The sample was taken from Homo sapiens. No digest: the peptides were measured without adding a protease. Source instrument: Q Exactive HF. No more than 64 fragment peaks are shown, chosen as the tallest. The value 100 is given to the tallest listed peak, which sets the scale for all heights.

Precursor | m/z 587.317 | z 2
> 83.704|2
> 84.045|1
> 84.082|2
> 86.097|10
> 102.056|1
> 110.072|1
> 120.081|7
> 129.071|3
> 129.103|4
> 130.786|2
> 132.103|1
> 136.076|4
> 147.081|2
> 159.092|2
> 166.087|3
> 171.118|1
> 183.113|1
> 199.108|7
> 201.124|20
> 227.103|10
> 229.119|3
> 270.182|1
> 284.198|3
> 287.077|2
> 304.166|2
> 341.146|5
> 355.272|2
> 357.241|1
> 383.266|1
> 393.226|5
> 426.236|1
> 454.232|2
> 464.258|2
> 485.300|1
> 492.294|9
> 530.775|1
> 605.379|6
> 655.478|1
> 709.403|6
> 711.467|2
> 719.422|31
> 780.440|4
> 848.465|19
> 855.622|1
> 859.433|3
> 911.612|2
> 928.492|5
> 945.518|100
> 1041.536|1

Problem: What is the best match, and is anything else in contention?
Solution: DLPENLVRAF (0.99)

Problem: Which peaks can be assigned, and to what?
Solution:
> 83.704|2 unassigned
> 84.045|1 E-H2O immonium
> 84.082|2 unassigned
> 86.097|10 L/I immonium
> 102.056|1 E immonium
> 110.072|1 unassigned
> 120.081|7 F immonium
> 129.071|3 unassigned
> 129.103|4 unassigned
> 130.786|2 unassigned
> 132.103|1 unassigned
> 136.076|4 unassigned
> 147.081|2 unassigned
> 159.092|2 unassigned
> 166.087|3 y1
> 171.118|1 unassigned
> 183.113|1 unassigned
> 199.108|7 internal PE-CO
> 201.124|20 a2
> 227.103|10 internal PE
> 229.119|3 b2
> 270.182|1 unassigned
> 284.198|3 unassigned
> 287.077|2 unassigned
> 304.166|2 unassigned
> 341.146|5 internal PEN
> 355.272|2 unassigned
> 357.241|1 unassigned
> 383.266|1 unassigned
> 393.226|5 y3
> 426.236|1 unassigned
> 454.232|2 internal LPEN
> 464.258|2 y8-H2O++
> 485.300|1 unassigned
> 492.294|9 y4
> 530.775|1 unassigned
> 605.379|6 y5
> 655.478|1 unassigned
> 709.403|6 internal PENLVR
> 711.467|2 unassigned
> 719.422|31 y6
> 780.440|4 unassigned
> 848.465|19 y7
> 855.622|1 unassigned
> 859.433|3 unassigned
> 911.612|2 unassigned
> 928.492|5 y8-NH3
> 945.518|100 y8
> 1041.536|1 unassigned